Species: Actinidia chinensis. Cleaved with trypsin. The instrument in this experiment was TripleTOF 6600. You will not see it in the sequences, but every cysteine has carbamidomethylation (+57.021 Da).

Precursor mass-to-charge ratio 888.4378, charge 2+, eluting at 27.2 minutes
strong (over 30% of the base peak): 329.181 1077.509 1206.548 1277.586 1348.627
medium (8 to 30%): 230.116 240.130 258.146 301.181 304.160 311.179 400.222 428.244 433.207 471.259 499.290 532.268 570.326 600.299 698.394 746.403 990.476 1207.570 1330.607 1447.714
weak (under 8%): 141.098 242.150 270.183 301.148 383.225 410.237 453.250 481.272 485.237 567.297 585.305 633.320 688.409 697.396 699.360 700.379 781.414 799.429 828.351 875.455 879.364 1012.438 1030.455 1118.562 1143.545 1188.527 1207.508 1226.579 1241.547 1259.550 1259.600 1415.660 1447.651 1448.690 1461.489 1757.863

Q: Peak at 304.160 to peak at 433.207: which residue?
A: That is a gap of 129.047, so it matches glutamate (E) (residue mass 129.043).

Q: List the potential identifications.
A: VSAAVAAESDELTVEER (confidence 99%)

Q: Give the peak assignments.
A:
mz,ion
304.16,y2
433.21,y3
532.27,y4
633.32,y5
746.40,y6
875.46,y7
990.48,y8
1077.51,y9
1206.55,y10
1277.59,y11
1348.63,y12
1447.71,y13
258.15,b3
329.18,b4
428.24,b5
499.29,b6
570.33,b7
699.36,b8
1030.46,b11
1143.55,b12
1188.53,y10-H2O
1259.55,y11-H2O
1330.61,y12-H2O
240.13,b3-H2O
410.24,b5-H2O
481.27,b6-H2O
1012.44,b11-H2O
1226.58,b13-H2O
230.12,internal-SAA
242.15,internal-AAV

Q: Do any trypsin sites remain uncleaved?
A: Missed cleavages: none.

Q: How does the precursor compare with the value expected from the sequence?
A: Calculated m/z: 888.4365; error: +1.4 ppm.